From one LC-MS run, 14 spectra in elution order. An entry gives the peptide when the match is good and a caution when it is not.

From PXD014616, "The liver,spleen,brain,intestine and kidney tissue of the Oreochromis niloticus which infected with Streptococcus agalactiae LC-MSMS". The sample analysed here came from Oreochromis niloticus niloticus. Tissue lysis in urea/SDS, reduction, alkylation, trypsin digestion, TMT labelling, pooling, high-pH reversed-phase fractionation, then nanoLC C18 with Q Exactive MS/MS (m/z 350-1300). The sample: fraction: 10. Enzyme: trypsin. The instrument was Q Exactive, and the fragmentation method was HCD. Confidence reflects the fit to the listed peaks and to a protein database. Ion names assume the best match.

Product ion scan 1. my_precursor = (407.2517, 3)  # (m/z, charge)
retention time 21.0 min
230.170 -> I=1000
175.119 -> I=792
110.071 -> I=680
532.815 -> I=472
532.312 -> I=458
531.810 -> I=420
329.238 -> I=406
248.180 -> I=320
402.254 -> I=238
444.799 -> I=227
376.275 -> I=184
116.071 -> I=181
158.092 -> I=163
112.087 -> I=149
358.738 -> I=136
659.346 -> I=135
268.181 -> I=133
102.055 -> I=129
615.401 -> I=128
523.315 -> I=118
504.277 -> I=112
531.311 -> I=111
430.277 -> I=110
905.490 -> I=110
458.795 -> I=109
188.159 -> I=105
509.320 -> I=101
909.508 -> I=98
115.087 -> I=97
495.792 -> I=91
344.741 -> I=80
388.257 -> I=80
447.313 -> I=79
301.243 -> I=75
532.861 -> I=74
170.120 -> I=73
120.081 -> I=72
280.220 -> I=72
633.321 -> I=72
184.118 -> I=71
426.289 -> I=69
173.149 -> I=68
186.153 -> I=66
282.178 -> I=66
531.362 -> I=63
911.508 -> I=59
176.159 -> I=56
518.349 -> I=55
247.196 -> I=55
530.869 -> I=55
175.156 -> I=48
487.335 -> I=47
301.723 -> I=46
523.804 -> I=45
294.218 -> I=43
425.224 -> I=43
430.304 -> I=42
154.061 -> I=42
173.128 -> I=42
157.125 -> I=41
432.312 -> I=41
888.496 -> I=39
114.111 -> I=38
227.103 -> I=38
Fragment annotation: none
Sequence: no reliable match

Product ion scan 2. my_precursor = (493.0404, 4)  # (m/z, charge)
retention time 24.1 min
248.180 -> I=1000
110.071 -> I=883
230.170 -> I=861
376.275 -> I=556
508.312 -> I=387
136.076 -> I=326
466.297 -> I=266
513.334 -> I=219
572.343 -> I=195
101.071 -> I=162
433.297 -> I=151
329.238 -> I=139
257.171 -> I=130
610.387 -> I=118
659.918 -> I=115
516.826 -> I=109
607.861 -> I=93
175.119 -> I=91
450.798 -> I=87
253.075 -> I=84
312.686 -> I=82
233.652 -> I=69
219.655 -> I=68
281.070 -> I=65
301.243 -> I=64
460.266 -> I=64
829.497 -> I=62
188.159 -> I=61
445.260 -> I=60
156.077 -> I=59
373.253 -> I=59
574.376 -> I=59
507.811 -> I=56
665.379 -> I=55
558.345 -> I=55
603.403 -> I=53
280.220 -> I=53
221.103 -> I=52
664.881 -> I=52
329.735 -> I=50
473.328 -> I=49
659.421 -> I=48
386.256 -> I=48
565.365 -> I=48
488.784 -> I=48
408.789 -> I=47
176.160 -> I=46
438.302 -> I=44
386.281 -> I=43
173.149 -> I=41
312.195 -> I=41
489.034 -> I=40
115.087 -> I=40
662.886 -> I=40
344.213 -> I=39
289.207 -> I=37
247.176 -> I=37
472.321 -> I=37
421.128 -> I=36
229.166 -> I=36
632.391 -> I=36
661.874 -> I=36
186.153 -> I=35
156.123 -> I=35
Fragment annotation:
mz,ion
376.275,y1
513.334,y2
257.171,y2++
329.735,b2++
386.281,b3++
450.798,b4++
508.312,b5++
572.343,b6++
607.861,b7++
664.881,b8++
312.686,y3-NH3++
488.784,parent-NH3++++
101.071,Q immonium
110.071,H immonium
230.170,cleaved tag
489.034,parent-NH3++++ M+1
665.379,b8++ M+1
Sequence: (tmt)-K(tmt)ALEDQANQHK(tmt)
Certainty: 98%
PTMs: a TMT 6/10/11-plex tag on the N-terminus, a TMT 6/10/11-plex tag on K1 and a TMT 6/10/11-plex tag on K11
Bond coverage: 9 of 10
Residues whose order the peaks leave open: K1-A2

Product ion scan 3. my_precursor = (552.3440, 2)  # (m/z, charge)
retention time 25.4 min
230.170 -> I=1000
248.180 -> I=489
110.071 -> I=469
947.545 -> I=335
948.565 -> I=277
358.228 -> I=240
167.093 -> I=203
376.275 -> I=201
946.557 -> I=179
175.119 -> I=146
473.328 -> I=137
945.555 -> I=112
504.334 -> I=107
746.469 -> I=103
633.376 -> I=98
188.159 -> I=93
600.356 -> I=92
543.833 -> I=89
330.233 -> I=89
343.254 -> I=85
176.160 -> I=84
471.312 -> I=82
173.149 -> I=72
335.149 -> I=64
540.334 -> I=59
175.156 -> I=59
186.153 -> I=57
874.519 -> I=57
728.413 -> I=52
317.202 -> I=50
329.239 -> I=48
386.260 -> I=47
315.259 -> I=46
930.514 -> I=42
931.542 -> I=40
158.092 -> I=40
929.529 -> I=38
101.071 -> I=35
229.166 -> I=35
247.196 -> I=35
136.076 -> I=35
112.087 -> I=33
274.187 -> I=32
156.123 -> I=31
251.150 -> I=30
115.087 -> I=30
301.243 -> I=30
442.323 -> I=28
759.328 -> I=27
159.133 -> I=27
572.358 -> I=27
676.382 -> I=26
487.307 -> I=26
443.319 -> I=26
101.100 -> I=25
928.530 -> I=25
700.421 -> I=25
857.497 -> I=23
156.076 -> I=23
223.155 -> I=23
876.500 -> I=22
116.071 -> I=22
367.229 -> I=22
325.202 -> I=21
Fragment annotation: none
Sequence: unknown

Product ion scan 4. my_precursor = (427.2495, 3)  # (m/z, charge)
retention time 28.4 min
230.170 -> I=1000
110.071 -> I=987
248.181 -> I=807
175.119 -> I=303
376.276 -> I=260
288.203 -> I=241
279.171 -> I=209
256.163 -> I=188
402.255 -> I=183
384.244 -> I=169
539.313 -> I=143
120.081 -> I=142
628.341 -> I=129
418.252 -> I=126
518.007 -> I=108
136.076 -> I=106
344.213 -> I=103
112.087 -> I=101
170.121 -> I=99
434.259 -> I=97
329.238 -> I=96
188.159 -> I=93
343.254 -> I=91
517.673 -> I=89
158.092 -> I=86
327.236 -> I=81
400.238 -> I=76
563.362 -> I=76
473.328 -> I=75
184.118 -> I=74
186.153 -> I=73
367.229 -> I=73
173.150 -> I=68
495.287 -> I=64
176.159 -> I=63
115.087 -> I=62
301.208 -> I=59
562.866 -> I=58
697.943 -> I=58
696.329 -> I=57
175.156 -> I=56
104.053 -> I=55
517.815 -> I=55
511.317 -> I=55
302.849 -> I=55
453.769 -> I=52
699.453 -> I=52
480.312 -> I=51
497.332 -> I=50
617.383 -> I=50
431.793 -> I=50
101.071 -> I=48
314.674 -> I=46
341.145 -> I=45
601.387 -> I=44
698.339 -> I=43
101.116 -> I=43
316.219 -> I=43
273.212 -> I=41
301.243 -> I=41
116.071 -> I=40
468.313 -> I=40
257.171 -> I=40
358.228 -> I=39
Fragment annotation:
mz,ion
175.119,y1
288.203,y2
628.341,y5
314.674,y5++
301.208,b1
402.255,b2
539.313,b3
158.092,y1-NH3
384.244,b2-H2O
273.212,a1
511.317,a3
341.145,int. PQD
101.071,Q immonium
110.071,H immonium
112.087,R-NH3 immonium
230.170,cleaved tag
Sequence: (tmt)-ATHLPQDLR
Certainty: 75%

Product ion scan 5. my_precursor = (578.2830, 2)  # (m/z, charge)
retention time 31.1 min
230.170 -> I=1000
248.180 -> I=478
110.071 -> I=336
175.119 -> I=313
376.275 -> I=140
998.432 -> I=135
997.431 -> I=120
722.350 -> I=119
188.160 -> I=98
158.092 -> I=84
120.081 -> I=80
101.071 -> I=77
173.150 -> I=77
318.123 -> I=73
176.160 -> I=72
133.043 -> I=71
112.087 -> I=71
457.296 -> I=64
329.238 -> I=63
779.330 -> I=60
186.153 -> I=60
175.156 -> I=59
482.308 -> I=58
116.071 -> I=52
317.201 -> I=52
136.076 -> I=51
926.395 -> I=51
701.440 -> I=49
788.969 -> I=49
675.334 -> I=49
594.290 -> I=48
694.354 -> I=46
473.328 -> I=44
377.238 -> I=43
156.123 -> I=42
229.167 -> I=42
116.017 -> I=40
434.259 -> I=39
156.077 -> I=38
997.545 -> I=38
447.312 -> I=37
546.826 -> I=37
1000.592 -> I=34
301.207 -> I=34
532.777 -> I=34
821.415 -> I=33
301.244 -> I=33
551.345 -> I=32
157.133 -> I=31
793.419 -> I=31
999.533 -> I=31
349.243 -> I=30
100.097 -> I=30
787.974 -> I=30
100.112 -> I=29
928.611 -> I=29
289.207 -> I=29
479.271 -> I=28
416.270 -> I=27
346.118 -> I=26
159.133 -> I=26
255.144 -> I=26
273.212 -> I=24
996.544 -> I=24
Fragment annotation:
mz,ion
175.119,y1
779.330,y6
377.238,b1
434.259,b2
594.290,b3
722.350,b4
821.415,b5
158.092,y1-NH3
318.123,y2-NH3
349.243,a1
694.354,a4
793.419,a5
101.071,Q immonium
112.087,R-NH3 immonium
120.081,F immonium
133.043,C(cam) immonium
230.170,cleaved tag
Sequence: (tmt)-FGC(cam)QVC(cam)R
Certainty: 80%

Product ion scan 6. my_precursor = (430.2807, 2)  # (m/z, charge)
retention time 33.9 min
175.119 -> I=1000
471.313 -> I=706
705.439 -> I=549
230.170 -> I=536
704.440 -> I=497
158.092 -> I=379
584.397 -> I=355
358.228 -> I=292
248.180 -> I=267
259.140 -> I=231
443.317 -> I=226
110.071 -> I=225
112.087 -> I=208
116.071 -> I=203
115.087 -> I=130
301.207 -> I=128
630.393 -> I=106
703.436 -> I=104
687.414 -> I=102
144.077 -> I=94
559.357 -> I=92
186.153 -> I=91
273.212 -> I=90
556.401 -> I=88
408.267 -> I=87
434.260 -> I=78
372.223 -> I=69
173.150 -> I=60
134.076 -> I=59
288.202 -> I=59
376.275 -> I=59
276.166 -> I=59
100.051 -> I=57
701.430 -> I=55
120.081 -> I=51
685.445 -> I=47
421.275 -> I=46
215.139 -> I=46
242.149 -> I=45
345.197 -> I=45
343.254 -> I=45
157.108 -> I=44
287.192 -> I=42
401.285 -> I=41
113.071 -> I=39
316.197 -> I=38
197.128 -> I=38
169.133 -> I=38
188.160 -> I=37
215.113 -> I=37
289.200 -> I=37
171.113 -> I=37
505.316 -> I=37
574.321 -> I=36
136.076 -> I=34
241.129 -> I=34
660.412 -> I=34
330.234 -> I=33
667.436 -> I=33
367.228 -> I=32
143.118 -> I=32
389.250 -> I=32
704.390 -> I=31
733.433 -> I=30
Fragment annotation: none
Sequence: no confident match

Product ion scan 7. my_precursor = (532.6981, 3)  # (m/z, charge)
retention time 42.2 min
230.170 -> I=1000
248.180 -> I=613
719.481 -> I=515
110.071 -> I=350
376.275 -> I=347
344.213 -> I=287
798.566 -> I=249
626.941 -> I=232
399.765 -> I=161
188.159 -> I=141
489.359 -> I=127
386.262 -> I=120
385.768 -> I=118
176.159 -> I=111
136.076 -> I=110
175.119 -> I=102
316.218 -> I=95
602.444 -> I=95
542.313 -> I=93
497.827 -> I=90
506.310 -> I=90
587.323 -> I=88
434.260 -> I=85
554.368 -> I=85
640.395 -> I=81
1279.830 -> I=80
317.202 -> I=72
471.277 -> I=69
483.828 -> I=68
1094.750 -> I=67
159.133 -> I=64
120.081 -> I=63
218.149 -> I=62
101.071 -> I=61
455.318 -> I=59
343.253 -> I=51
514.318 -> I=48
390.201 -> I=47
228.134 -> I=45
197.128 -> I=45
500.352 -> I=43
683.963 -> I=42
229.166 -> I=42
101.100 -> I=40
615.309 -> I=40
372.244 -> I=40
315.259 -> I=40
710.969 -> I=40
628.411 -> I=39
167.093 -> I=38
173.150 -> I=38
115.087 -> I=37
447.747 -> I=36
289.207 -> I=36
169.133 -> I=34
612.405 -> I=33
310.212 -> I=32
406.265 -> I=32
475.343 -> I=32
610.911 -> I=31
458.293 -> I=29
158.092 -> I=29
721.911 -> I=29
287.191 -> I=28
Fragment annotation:
mz,ion
376.275,y1
489.359,y2
602.444,y3
798.566,y5
626.941,y7++
344.213,b1
399.765,b3++
497.827,b5++
554.368,b6++
610.911,b7++
316.218,a1
310.212,int. PVL
230.170,cleaved tag
Sequence: (tmt)-NPK(tmt)PVLIK(tmt)
Certainty: 80%

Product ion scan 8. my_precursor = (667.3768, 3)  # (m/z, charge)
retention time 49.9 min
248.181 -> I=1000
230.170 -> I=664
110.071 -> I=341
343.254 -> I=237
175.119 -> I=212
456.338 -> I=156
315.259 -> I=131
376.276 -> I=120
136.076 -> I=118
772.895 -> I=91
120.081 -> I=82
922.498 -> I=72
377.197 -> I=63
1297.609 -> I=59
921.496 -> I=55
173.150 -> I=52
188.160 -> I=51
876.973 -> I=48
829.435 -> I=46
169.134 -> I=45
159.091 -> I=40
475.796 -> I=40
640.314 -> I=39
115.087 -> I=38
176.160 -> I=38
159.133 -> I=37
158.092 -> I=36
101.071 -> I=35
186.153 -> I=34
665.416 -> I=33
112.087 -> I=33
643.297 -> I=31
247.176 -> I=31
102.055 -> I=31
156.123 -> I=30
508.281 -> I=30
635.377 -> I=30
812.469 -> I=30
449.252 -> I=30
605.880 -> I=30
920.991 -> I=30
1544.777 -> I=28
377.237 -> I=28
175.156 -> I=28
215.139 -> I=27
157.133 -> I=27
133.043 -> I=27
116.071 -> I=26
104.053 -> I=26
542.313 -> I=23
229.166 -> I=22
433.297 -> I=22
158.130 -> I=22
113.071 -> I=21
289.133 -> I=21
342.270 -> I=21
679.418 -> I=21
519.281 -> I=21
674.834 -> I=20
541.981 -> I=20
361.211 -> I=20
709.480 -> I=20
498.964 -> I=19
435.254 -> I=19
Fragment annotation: none
Sequence: no confident match

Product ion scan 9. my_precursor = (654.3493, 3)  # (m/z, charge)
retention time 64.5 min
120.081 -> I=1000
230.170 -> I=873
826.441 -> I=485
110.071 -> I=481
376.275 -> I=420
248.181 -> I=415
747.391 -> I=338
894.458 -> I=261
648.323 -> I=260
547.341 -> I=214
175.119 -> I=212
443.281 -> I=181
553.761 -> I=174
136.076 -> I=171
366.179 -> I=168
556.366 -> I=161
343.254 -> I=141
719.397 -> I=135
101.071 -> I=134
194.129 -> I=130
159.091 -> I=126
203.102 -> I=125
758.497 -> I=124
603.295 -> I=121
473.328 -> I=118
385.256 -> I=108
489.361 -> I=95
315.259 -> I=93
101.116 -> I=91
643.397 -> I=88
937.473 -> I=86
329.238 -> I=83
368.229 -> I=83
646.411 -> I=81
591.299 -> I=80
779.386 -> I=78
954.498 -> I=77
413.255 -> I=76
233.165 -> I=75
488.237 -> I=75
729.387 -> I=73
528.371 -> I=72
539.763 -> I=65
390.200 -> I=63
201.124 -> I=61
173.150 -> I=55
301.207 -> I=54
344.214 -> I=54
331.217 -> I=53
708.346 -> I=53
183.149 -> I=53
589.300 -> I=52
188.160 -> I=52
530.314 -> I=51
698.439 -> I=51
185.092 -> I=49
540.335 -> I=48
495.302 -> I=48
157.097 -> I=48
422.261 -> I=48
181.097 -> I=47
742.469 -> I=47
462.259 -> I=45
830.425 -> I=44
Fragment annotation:
mz,ion
175.119,y1
385.256,y3
729.387,y6
826.441,y7
954.498,y8
331.217,b1
462.259,b2
591.299,b3
648.323,b4
747.391,b5
894.458,b6
368.229,y3-NH3
937.473,y8-NH3
719.397,a5
101.071,Q immonium
120.081,F immonium
230.170,cleaved tag
Sequence: (tmt)-TMEGVFIQPSQEPLR
Certainty: 99%
PTMs: a TMT 6/10/11-plex tag on the N-terminus
Bond coverage: 11 of 14
Residues whose order the peaks leave open: S10-E12, P13-L14

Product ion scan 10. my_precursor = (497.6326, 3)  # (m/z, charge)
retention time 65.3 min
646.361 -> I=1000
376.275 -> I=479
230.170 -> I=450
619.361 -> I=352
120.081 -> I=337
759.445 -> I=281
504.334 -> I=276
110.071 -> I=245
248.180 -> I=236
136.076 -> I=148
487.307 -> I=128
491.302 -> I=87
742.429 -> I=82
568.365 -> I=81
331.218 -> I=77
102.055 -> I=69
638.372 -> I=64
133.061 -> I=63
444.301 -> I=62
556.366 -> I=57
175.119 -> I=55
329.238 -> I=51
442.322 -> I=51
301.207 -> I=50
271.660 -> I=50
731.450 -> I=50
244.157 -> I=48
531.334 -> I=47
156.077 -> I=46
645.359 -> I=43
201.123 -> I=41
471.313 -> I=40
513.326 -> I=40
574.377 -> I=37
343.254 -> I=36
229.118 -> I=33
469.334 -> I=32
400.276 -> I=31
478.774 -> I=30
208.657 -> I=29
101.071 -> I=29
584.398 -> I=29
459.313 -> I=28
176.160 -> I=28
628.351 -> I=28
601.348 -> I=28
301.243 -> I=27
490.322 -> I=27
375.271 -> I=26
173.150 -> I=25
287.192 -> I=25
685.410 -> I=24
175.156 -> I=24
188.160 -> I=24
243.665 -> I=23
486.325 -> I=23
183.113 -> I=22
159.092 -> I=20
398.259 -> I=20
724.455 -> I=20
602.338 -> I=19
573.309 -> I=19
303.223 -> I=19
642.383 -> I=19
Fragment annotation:
mz,ion
376.275,y1
504.334,y2
619.361,y3
331.218,b1
444.301,b2
531.334,b3
646.361,b4
759.445,b5
486.325,y2-H2O
487.307,y2-NH3
244.157,y2-NH3++
601.348,y3-H2O
602.338,y3-NH3
513.326,b3-H2O
628.351,b4-H2O
303.223,a1
731.450,a5
183.113,int. IS-H2O
201.123,int. IS
229.118,int. DL
101.071,Q immonium
230.170,cleaved tag
Sequence: (tmt)-TISDLIDQK(tmt)
Certainty: 99%
PTMs: a TMT 6/10/11-plex tag on the N-terminus and a TMT 6/10/11-plex tag on K9
Bond coverage: 8 of 8
Residues whose order the peaks leave open: none

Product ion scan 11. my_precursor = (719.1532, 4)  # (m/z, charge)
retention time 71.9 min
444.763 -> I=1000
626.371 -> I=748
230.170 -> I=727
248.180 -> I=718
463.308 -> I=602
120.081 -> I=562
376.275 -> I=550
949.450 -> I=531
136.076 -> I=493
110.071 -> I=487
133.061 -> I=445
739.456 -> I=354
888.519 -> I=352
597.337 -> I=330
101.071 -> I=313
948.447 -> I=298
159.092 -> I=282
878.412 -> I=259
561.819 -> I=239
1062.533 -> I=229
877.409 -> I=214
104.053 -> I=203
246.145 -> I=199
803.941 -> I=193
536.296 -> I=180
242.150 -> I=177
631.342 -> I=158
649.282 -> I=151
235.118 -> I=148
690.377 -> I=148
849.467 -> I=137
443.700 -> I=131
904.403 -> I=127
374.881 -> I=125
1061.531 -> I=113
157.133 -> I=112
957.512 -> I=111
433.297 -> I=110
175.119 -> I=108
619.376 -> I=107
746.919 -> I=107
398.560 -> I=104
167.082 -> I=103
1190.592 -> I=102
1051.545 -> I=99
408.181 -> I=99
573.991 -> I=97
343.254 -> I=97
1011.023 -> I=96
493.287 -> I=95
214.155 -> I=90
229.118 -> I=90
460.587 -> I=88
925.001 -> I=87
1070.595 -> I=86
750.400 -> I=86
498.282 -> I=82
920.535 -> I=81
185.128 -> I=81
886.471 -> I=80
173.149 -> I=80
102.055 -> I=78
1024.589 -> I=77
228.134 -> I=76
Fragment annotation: none
Sequence: none found

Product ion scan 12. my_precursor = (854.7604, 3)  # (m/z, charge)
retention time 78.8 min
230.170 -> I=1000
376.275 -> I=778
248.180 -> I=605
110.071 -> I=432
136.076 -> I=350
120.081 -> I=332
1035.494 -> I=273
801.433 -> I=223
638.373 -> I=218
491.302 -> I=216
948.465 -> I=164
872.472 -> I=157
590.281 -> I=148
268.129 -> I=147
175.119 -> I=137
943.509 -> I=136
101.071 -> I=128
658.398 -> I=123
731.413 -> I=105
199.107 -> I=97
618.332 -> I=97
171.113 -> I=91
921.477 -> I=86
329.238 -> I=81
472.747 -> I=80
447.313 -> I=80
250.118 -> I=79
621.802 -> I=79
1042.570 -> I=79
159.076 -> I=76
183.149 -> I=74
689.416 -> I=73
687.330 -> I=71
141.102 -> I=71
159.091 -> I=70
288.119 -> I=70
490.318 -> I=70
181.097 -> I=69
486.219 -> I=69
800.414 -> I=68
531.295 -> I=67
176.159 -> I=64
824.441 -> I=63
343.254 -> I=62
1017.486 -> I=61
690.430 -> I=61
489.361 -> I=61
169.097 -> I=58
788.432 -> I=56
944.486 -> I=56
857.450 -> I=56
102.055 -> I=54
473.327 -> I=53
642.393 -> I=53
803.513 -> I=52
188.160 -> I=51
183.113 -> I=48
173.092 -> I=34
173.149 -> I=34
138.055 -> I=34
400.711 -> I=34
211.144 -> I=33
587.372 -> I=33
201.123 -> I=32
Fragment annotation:
mz,ion
376.275,y1
491.302,y2
638.373,y3
801.433,y4
872.472,y5
943.509,y6
1042.570,y7
329.238,b1
531.295,b3
618.332,b4
731.413,b5
788.432,b6
948.465,b7
1035.494,b8
1017.486,b8-H2O
288.119,int. SAE
486.219,int. PTSAE
102.055,E immonium
120.081,F immonium
136.076,Y immonium
230.170,cleaved tag
Sequence: (tmt)-VSDSLGC(cam)SPTSAEVAAYFDK(tmt)
Certainty: 99%
PTMs: a TMT 6/10/11-plex tag on the N-terminus, carbamidomethylation on C7 and a TMT 6/10/11-plex tag on K20
Bond coverage: 14 of 19
Residues whose order the peaks leave open: S2-D3, P9-E13

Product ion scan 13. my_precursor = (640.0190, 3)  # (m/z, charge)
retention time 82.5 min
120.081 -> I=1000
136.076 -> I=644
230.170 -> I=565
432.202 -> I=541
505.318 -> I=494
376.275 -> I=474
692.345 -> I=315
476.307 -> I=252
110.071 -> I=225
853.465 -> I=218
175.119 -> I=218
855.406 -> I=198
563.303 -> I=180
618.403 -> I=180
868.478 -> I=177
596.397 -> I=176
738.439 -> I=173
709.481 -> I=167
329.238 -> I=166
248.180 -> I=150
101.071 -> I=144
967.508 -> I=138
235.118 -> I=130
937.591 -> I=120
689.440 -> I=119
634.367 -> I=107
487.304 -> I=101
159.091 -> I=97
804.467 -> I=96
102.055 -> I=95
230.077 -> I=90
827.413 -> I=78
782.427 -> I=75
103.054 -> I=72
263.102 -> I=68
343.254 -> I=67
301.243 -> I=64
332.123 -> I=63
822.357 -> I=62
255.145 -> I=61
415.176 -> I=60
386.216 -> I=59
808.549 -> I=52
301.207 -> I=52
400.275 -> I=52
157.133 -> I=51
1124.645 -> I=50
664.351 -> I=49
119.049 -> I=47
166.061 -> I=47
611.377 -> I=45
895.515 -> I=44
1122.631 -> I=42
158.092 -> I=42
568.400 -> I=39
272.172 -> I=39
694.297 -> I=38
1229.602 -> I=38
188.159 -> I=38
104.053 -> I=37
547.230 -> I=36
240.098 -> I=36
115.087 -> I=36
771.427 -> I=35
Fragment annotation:
mz,ion
376.275,y1
505.318,y2
618.403,y3
689.440,y4
804.467,y5
329.238,b1
476.307,b2
738.439,b4
853.465,b5
967.508,b6
1229.602,b8
487.304,y2-H2O
301.243,a1
611.377,a3
230.077,int. DN
263.102,int. FD
102.055,E immonium
120.081,F immonium
136.076,Y immonium
230.170,cleaved tag
Sequence: (tmt)-VFYVDNFDALEK(tmt)
Certainty: 99%
PTMs: a TMT 6/10/11-plex tag on the N-terminus and a TMT 6/10/11-plex tag on K12
Bond coverage: 10 of 11
Residues whose order the peaks leave open: Y3-V4

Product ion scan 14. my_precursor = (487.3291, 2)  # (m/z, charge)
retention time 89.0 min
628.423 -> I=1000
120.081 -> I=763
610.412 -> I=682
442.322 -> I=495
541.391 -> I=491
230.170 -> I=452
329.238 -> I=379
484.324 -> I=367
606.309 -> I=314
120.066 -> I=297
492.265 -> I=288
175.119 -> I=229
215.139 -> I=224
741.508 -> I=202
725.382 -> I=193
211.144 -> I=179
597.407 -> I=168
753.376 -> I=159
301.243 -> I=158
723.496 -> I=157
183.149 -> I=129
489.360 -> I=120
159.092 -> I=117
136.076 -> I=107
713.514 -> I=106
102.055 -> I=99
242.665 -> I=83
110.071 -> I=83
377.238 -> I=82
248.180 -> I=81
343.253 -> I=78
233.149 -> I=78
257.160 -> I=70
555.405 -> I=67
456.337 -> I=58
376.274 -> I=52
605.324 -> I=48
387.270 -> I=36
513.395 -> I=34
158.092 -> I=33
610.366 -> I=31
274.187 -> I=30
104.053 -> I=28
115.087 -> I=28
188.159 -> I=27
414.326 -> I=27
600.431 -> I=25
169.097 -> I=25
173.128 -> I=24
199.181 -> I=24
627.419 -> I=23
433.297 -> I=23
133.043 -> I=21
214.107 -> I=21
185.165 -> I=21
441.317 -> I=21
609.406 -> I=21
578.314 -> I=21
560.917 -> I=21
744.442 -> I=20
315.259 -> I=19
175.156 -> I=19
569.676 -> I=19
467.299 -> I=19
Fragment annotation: none
Sequence: not identified